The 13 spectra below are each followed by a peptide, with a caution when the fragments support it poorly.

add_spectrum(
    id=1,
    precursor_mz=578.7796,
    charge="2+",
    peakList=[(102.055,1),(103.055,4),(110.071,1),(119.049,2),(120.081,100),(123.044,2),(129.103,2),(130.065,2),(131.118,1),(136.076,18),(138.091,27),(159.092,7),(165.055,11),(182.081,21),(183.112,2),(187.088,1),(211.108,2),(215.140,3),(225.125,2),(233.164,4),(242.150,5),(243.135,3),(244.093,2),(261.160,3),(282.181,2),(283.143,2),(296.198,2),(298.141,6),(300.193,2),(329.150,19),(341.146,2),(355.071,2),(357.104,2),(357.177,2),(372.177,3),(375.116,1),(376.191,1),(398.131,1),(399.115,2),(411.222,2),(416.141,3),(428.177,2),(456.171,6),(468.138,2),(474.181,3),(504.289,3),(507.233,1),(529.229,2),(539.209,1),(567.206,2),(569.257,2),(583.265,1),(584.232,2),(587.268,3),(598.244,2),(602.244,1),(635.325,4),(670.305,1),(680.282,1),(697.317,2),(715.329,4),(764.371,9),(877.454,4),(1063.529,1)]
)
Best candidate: IQDGDSVIFY (99%)
Mods: none; Backbone bonds with an ion: 6 of 9; Protein: 2,3-bisphosphoglycerate-independent phosphoglycerate mutase (gpmI, P39773)
Assigned peaks: 120.081 is imm(F), 182.081 is y1, 329.150 is y2, 136.076 is imm(Y), 242.150 is b2, 233.164 is int(IF-CO), 715.329 is b7, 416.141 is int(QDGD), 261.160 is int(IF), 697.317 is b7-H2O, 598.244 is b6-H2O, 282.181 is int(SVI-H2O), 529.229 is b5, 244.093 is int(QD), 225.125 is b2-NH3, 300.193 is int(SVI), 357.177 is b3, 375.116 is int(DGDS)

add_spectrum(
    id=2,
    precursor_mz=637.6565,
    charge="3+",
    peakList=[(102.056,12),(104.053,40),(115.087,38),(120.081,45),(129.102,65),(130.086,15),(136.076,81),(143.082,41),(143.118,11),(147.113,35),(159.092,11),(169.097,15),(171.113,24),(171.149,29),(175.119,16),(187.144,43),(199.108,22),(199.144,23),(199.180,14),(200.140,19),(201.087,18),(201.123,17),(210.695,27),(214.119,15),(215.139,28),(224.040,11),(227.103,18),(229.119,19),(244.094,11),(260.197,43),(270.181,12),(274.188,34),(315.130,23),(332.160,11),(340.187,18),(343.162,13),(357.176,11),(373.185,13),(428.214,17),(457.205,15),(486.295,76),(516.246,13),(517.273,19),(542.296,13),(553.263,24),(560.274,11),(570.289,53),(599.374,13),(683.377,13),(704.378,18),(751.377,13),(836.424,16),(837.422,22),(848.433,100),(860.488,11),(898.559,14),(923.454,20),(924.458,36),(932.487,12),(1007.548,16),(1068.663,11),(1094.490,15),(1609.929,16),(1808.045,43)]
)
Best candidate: MKLPAYIDMPFQE[Methyl]WK (35%)
Assigned peaks: 848.433 is y6, 136.076 is imm(Y), 129.102 is y1-H2O, 120.081 is imm(F), 104.053 is imm(M), 147.113 is y1, 704.378 is b6, 130.086 is y1-NH3, 1094.490 is y8, 373.185 is int(PFQ), 516.246 is int(PFQE[Methyl]), 751.377 is y5, 932.487 is b8, 332.160 is int(PAY), 159.092 is imm(W), 560.274 is int(PAYID)

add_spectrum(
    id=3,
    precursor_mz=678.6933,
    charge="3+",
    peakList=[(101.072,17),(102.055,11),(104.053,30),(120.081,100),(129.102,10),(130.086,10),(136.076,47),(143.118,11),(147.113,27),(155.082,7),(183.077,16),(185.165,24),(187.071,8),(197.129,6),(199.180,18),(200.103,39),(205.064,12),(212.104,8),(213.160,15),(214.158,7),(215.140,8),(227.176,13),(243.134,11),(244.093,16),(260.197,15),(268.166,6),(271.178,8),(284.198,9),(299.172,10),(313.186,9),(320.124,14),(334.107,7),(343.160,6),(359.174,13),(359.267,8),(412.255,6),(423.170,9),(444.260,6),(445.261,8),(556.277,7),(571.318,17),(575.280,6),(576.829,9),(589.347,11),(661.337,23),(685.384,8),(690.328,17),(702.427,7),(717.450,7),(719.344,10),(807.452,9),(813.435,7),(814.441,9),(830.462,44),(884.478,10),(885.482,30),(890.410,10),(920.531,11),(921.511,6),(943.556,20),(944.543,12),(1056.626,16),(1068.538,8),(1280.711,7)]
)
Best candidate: AQLN[Deamidated]QYMQLIENDIVLK (65%) or AQLNQ[Deamidated]YMQLIENDIVLK (30%)
Positional isomers that this scan does not fully resolve.
Protein: NADH dehydrogenase (ahpF, P42974)
Assigned peaks for the leading candidate: 136.076 is imm(Y), 830.462 is y7, 200.103 is b2, 104.053 is imm(M), 147.113 is y1, 943.556 is y8, 101.072 is imm(Q), 1056.626 is y9, 183.077 is b2-NH3, 260.197 is y2, 102.055 is imm(E), 129.102 is y1-H2O, 130.086 is y1-NH3, 719.344 is b6, 313.186 is b3, 423.170 is int(QYM), 359.267 is y3, 556.277 is b5, 813.435 is y7-NH3, 343.160 is int(NDI)

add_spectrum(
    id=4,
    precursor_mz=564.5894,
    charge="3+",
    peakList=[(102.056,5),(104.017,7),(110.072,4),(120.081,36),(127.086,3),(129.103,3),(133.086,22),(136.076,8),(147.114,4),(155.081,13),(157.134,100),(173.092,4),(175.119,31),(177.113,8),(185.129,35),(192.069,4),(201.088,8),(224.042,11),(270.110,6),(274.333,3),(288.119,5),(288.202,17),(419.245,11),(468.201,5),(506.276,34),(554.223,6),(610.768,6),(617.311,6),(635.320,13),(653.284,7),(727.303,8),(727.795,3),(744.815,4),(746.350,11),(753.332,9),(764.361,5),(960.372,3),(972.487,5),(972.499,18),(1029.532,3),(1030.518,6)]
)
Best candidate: ALAESIFGDEESMIR + an aluminium ion in place of three protons (+23.958 Da) (site open) (90%)
Protein: Negative regulator of genetic competence ClpC/MecB (clpC, P37571)
Assigned peaks: 157.134 is a2, 120.081 is imm(F), 185.129 is b2, 506.276 is y4, 175.119 is y1, 288.202 is y2, 635.320 is y5, 746.350 is y6-H2O, 419.245 is y3, 201.088 is int(AE), 610.768 is y10(2+), 554.223 is y9(2+), 617.311 is y5-H2O, 270.110 is int(AES-H2O), 288.119 is int(AES), 764.361 is y6, 102.056 is imm(E), 173.092 is int(AE-CO), 960.372 is y8

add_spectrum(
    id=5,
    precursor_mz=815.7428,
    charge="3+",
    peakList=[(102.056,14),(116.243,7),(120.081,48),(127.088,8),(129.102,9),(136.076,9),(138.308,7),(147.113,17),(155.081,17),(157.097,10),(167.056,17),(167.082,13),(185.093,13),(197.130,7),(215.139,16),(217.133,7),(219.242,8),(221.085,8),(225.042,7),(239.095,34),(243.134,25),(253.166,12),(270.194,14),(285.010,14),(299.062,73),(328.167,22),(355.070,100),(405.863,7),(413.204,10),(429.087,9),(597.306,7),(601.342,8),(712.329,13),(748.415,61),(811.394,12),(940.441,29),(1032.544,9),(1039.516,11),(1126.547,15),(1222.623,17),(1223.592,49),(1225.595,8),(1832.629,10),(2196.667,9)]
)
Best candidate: LRPSFFPFTEPSVEVDVTCFK (90%)
Protein: Phenylalanine--tRNA ligase alpha subunit (pheS, P17921)
Assigned peaks: 748.415 is b6, 1223.592 is y11, 120.081 is imm(F), 940.441 is y8, 1222.623 is b10, 147.113 is y1, 1126.547 is y10, 102.056 is imm(E), 270.194 is b2, 712.329 is y6, 253.166 is b2-NH3, 811.394 is y7, 1039.516 is y9, 413.204 is int(EPSV), 129.102 is y1-H2O, 601.342 is b5, 127.088 is b2-NH3(2+), 597.306 is y5

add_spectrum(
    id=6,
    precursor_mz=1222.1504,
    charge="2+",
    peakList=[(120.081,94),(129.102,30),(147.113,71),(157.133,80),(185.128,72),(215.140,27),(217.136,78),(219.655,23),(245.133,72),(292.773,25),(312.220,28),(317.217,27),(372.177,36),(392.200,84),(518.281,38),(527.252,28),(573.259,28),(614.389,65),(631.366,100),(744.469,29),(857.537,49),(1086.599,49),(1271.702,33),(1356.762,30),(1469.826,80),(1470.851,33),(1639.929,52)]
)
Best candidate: ALTDSGEEGLLEEIQLILEELK as its M+1 isotope (90%)
Mods: none; Backbone bonds with an ion: 6 of 21; Protein: Isopentenyl-diphosphate delta-isomerase (fni, P50740)
Assigned peaks: 631.366 is y5, 157.133 is a2, 185.128 is b2, 147.113 is y1, 857.537 is y7, 518.281 is y4, 372.177 is int(LEE), 129.102 is y1-H2O, 1356.762 is y11, 215.140 is int(LT)

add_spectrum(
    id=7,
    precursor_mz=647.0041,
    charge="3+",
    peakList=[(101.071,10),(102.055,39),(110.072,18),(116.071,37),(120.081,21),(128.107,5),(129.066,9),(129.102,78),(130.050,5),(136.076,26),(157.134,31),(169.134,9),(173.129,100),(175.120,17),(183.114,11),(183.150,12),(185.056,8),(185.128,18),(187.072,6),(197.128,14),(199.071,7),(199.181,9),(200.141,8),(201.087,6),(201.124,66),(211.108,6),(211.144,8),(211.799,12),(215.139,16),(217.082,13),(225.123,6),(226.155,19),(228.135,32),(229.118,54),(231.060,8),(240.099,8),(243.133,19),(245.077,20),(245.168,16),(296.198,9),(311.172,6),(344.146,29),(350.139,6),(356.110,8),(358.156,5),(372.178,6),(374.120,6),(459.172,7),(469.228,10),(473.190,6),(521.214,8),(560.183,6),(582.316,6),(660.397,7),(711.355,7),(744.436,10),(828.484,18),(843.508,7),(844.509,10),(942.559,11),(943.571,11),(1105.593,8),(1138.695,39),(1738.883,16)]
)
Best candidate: TVYGYHIYNPAGE[Methyl]LSIK (35%)
Assigned peaks: 173.129 is a2, 129.102 is y1-H2O, 201.124 is b2, 136.076 is imm(Y), 110.072 is imm(H), 828.484 is y8, 1738.883 is y15, 183.114 is b2-H2O, 1105.593 is y10, 521.214 is int(YGYH), 660.397 is y6

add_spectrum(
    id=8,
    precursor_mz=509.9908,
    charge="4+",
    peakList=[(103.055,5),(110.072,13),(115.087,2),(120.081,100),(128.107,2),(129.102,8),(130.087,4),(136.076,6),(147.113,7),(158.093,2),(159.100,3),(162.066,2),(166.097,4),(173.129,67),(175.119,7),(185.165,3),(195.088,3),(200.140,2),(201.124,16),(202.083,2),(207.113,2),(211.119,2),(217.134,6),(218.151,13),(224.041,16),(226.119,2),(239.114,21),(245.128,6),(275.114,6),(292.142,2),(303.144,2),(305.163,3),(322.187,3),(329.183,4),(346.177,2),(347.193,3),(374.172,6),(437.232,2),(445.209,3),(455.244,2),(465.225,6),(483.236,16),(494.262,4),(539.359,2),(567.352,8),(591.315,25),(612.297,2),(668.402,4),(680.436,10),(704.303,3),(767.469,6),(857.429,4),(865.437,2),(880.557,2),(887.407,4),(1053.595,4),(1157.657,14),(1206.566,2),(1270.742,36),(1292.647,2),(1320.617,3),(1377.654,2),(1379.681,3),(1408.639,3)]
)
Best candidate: HTPFFSNYWPQFYFR (75%)
Assigned peaks: 120.081 is imm(F), 239.114 is b2, 483.236 is b4, 110.072 is imm(H), 175.119 is y1, 136.076 is imm(Y), 465.225 is b4-H2O, 857.429 is y6, 1320.617 is y9, 305.163 is y2-NH3, 322.187 is y2, 1206.566 is y8, 158.093 is y1-NH3, 211.119 is a2, 612.297 is b5-H2O, 455.244 is a4, 346.177 is int(TPF)

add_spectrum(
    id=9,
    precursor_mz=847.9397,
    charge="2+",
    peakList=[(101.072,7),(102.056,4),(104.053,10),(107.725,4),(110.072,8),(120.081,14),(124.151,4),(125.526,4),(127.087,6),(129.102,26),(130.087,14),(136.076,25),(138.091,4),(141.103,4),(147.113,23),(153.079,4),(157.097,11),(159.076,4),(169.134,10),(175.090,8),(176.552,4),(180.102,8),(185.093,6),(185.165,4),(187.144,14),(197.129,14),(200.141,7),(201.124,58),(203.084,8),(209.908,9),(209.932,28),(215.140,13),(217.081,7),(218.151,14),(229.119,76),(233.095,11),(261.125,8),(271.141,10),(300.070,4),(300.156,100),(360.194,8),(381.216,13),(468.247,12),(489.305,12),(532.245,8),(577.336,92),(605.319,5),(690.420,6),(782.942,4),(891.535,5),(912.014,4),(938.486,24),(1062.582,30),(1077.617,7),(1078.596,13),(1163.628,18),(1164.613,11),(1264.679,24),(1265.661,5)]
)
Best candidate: DIAMTTN[Deamidated]GSLLPVYAK (85%)
Mods: deamidation on N7; Backbone bonds with an ion: 10 of 15; Protein: GTP 3',8-cyclase (moaA, P39757)
Assigned peaks: 300.156 is b3, 577.336 is y5, 229.119 is b2, 201.124 is a2, 1062.582 is y10, 129.102 is y1-H2O, 136.076 is imm(Y), 1264.679 is y12, 147.113 is y1, 1163.628 is y11, 197.129 is int(PV), 130.087 is y1-NH3, 218.151 is y2, 381.216 is y3, 233.095 is int(MT), 169.134 is int(PV-CO), 104.053 is imm(M), 532.245 is b5, 203.084 is int(AM), 175.090 is int(AM-CO), 360.194 is int(PVY), 200.141 is y2-H2O, 217.081 is int(TN[Deamidated]), 690.420 is y6

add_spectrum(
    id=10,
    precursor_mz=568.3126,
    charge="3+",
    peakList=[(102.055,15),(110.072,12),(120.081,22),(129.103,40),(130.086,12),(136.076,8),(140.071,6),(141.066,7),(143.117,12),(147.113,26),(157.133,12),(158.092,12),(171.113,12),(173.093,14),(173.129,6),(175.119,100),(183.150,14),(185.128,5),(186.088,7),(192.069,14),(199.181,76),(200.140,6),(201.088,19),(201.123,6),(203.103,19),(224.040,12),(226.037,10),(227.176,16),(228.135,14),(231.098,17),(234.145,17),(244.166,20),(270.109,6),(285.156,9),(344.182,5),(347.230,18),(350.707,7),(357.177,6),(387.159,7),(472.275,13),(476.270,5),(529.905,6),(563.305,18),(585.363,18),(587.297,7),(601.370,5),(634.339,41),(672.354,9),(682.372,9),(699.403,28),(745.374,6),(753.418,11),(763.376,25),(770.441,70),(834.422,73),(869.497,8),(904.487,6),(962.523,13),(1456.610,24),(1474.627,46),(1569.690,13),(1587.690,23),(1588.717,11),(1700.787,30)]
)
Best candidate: KTELINAVAEASELSK (99%)
Mods: none; Backbone bonds with an ion: 12 of 15; Protein: DNA-binding protein HU 1 (hbs, P08821)
Assigned peaks: 834.422 is y8, 770.441 is b7, 634.339 is y6, 129.103 is y1-H2O, 699.403 is b6, 147.113 is y1, 763.376 is y7, 563.305 is y5, 347.230 is y3, 585.363 is b5, 234.145 is y2, 102.055 is imm(E), 472.275 is b4, 130.086 is y1-NH3, 753.418 is b7-NH3, 682.372 is b6-NH3, 285.156 is int(NAV), 745.374 is y7-H2O, 476.270 is y4, 344.182 is int(TEL)

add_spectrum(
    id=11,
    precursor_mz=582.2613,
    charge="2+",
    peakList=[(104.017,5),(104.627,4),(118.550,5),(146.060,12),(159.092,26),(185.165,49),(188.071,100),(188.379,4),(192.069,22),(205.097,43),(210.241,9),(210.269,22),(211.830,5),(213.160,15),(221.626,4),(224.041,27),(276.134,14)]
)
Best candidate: IVSDGNGMNAW (85%)
Mods: none; Backbone bonds with an ion: 3 of 10; Protein: Lysozyme C (LYZ, P00698)
Assigned peaks: 185.165 is a2, 205.097 is y1, 159.092 is imm(W), 213.160 is b2, 276.134 is y2

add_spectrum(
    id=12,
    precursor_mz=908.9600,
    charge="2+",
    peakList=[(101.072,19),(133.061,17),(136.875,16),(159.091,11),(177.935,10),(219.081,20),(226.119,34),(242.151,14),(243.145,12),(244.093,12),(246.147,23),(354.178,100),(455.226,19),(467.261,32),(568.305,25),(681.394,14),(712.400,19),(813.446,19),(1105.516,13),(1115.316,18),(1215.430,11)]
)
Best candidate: MSIQDTNTITPQQLIN (90%)
Mods: none; Backbone bonds with an ion: 5 of 15; Protein: DNA-directed RNA polymerase subunit beta (rpoB, P37870)
Assigned peaks: 354.178 is int(PQQ), 467.261 is int(PQQL), 246.147 is y2, 219.081 is b2, 712.400 is y6, 455.226 is int(TPQQ), 101.072 is imm(Q), 813.446 is y7, 133.061 is y1, 1105.516 is b10

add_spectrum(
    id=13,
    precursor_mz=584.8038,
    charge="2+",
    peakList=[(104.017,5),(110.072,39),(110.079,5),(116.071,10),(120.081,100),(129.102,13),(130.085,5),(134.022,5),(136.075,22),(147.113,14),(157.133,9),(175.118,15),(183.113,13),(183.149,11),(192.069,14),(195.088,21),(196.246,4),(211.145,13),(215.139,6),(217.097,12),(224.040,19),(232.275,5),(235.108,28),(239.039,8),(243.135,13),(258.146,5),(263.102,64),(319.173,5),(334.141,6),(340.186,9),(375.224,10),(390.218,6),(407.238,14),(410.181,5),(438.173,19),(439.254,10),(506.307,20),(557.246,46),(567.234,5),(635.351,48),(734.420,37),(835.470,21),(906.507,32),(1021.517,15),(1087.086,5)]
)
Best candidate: FDATVEVAFR[Methyl] (35%)
Assigned peaks: 120.081 is imm(F), 263.102 is b2, 635.351 is y5, 734.420 is y6, 906.507 is y8, 235.108 is a2, 835.470 is y7, 506.307 is y4, 1021.517 is y9, 407.238 is y3, 390.218 is y3-NH3, 334.141 is b3, 319.173 is y2-NH3

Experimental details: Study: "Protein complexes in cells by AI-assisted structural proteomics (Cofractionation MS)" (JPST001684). The origin of the sample is Bacillus subtilis subsp. subtilis str. 168. The proteins were cleaved with trypsin. Data were collected on Q Exactive.